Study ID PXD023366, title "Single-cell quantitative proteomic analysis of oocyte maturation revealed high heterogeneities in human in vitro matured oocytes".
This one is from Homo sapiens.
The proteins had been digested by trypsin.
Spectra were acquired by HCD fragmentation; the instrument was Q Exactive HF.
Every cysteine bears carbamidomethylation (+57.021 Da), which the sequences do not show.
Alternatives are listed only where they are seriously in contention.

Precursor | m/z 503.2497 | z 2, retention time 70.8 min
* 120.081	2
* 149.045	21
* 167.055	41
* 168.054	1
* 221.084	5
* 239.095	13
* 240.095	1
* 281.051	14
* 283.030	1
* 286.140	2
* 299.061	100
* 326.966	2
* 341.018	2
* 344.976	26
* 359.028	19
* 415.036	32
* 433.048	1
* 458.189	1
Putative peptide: no confident match
Neutral mass: 1004.485 Da